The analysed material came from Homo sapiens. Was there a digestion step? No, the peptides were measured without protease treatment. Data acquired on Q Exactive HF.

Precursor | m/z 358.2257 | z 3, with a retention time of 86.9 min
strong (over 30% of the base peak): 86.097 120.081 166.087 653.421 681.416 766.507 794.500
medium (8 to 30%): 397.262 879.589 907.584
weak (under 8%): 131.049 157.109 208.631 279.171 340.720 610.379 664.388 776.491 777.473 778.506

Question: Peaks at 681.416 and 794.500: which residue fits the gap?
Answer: That is a gap of 113.084, so it matches leucine or isoleucine (L/I) (residue mass 113.084).

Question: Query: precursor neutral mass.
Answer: That works out to 1071.655 Da: (m/z − 1.00728) × 3.

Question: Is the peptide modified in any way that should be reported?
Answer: No, there is none to report.

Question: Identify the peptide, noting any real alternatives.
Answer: RPRLSAILF - confident, 99%

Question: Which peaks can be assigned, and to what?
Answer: 86.10 imm(L/I), 120.08 imm(F), 166.09 y1+, 279.17 y2+, 610.38 b5+, 653.42 a6+, 664.39 b6-NH3+, 681.42 b6+, 766.51 a7+, 776.49 b7-H2O+, 777.47 b7-NH3+, 794.50 b7+, 879.59 a8+, 907.58 b8+

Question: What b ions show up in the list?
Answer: b5, b6, b7 and b8.

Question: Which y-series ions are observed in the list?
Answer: y1 and y2.

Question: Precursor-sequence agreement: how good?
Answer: The calculated m/z is 358.2257, so the error is 0.0 ppm.